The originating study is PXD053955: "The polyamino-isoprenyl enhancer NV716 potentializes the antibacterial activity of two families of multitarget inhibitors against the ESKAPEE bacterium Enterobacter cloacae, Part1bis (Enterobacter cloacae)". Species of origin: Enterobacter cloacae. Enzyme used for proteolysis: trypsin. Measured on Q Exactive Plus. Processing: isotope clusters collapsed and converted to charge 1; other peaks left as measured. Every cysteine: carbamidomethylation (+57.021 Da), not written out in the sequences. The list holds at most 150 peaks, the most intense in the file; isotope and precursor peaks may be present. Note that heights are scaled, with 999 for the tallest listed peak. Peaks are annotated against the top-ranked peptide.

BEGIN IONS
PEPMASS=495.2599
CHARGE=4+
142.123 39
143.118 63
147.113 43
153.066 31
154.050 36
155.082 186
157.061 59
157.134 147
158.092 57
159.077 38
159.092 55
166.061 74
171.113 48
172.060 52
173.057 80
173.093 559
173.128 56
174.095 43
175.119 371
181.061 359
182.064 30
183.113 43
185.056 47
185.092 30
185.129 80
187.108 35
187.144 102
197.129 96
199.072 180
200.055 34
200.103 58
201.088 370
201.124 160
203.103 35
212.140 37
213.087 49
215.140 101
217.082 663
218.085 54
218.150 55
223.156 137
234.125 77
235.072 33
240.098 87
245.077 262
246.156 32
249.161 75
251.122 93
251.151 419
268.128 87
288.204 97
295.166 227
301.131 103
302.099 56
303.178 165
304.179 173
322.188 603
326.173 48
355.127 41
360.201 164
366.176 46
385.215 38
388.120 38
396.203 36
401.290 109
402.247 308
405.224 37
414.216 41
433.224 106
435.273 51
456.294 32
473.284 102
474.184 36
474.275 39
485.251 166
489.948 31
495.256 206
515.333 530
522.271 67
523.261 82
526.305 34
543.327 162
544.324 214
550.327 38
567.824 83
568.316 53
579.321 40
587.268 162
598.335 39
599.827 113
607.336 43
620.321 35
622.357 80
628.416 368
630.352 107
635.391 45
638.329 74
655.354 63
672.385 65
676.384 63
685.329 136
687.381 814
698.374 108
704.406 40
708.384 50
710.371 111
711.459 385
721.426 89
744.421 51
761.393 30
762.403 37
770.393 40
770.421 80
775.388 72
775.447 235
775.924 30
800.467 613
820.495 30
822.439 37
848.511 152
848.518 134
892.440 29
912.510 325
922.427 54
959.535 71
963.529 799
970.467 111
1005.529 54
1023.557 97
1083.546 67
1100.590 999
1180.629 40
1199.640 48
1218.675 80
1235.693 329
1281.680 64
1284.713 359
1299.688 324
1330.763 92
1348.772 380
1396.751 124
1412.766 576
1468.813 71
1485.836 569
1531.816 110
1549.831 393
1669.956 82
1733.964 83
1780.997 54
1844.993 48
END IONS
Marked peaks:
- y1, 175.119
- y2, 288.204
- y3, 401.290
- y4, 515.333
- y5, 628.416
- y6, 775.447
- y7, 912.510
- y10++, 599.827
- y11, 1299.688
- y12, 1412.766
- y13, 1549.831
- y15, 1733.964
- b2, 245.077
- y1-NH3, 158.092
- y7-CH4SO, 848.511
- y10-H2O, 1180.629
- y10-CH4SO++, 567.824
- y11-CH4SO, 1235.693
- y11-H2O, 1281.680
- y12-CH4SO, 1348.772
- y12-NH3++, 698.374
- y13-CH4SO, 1485.836
- y13-H2O, 1531.816
- y15-CH4SO, 1669.956
- y16-H2O, 1844.993
- a2, 217.082
- internal ALH, 322.188
- internal ALHL, 435.273
- a2 M+1, 218.085
Best hit: DEALHLTGTQHM(ox)LNLLR, confident, 99%
Modifications: oxidation on M12
Precursor mass error: +0.2 ppm
Precursor neutral mass: 1977.010 Da
Order taken from the database: D1-E2, A3-L4, G8-Q10